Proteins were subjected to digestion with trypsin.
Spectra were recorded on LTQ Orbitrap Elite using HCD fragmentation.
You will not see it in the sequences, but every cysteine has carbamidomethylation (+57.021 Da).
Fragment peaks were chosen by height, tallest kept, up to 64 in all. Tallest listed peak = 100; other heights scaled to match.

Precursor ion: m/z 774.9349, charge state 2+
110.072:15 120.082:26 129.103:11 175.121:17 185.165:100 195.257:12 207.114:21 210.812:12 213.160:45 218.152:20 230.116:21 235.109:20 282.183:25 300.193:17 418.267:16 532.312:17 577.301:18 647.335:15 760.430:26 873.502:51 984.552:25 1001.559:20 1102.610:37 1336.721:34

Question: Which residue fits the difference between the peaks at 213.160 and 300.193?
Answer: The gap is 87.033, which matches serine (S), residue mass 87.032.

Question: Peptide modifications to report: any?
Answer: No.

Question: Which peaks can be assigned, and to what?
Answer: y2 +AK (218.152), y4 +SI (418.267), y5 +N (532.312), y6 +D (647.335), y7 +I (760.430), y8 +L (873.502), y9 +Q (1001.559), y10 +T (1102.610), y12 +SF (1336.721), b2 +VL (213.160), b3 +S (300.193), y1-H2O (129.103), y9-NH3 (984.552), b3-H2O (282.183), a2 (185.165), int(SF-CO) (207.114), int(TQ) (230.116), int(SF) (235.109), imm. F (120.082)

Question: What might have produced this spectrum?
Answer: VLSFTQLIDNSIAK
Reliability: 99%
Alternative assignments: none